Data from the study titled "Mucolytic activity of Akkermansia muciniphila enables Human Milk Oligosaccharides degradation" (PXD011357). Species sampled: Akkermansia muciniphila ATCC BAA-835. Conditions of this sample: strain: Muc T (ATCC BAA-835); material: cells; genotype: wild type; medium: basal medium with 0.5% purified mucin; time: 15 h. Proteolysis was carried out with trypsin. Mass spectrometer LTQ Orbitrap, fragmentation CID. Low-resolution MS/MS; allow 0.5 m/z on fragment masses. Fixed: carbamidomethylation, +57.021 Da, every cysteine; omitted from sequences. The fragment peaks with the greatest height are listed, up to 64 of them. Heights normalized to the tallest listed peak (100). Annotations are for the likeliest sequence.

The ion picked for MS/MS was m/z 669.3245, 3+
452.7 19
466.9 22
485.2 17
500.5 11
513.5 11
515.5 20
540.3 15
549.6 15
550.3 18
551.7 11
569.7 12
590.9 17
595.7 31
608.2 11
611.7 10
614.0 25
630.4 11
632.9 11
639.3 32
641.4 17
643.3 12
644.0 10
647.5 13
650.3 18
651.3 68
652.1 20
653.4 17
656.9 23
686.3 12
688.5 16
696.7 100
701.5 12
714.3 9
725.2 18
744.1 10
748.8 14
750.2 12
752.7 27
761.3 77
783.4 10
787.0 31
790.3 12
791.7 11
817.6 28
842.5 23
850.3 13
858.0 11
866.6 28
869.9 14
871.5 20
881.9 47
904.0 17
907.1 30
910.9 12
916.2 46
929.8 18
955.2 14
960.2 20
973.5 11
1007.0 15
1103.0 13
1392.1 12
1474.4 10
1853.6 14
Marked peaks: y4 at 515.5, y6 at 643.3, y7 at 790.3, y8^2+ at 452.7, y10^2+ at 590.9, y11^2+ at 639.3, y12^2+ at 696.7, y13^2+ at 761.3, y15^2+ at 881.9, b4 at 485.2, b8 at 973.5, b9^2+ at 551.7, b16^2+ at 916.2, y11-18^2+ at 630.4, b15-18^2+ at 858.0
Peptide candidates:
1) EIELEDPFENM[Oxidation]GAQLVR - very high, 99%
Modifications: oxidation on M11
Formula: C86H136N22O31S
Error: +2.7 ppm
Protein match: Chaperonin GroEL (groEL, B2UKV8)
Protein's organism: Akkermansia muciniphila
Order not fixed by the main ion series: E1-I2, E3-L4, G12-A13, Q14-V16